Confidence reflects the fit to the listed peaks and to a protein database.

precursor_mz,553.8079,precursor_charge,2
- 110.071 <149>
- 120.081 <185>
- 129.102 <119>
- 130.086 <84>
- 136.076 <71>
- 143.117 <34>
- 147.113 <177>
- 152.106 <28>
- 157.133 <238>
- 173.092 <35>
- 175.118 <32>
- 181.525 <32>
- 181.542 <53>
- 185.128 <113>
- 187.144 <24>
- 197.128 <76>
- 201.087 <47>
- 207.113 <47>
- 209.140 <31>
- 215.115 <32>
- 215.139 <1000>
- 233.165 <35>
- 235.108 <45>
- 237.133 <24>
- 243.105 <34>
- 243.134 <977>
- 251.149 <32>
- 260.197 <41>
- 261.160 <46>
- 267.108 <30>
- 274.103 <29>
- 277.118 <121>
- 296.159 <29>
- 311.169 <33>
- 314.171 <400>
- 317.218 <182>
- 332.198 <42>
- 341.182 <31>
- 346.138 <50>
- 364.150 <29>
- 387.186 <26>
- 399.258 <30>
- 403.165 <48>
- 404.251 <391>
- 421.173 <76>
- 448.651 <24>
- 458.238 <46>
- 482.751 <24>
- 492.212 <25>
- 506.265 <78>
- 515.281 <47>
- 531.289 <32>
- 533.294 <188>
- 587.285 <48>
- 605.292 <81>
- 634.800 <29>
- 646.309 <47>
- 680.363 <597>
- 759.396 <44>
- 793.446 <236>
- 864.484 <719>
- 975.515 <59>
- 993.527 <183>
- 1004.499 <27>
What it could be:
1) LEAIFESGIK [secure, 99%]
PTMs: none
Theoretical neutral mass: 1105.6019 Da
Measured neutral mass: 1105.601 Da
Assignments: F immonium 120.081, y1-18 129.102, y1-17 130.086, y1 147.113, internal AI-28 157.133, internal EA-28 173.092, internal AI 185.128, internal EA 201.087, a2 215.139, internal IF-28 233.165, b2 243.134, y2 260.197, internal IF 261.160, internal ESG 274.103, internal FE 277.118, b3-18 296.159, b3 314.171, y3 317.218, internal AIF 332.198, internal FES-18 346.138, internal FES 364.150, internal ESGI 387.186, y4 404.251, internal FESG 421.173, y5-18 515.281, y5 533.294, y6 680.363, y7 793.446, y8 864.484, y9-18 975.515, y9 993.527

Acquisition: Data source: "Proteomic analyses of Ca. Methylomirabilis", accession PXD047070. organism=Methylomirabilis (SeqCode). Biomass ground in liquid nitrogen, lysed with protease inhibitors, sonicated; proteins reduced, alkylated, trypsin digested, C18 desalted; nanoLC C18 80 min gradient, Orbitrap data-dependent acquisition, m/z 350-1200. Experimental condition: treatment: methane-dependent complete denitrification; method: LC-MS/MS data-dependent acquisition. The protease here was trypsin. Precursor fragmentation: HCD.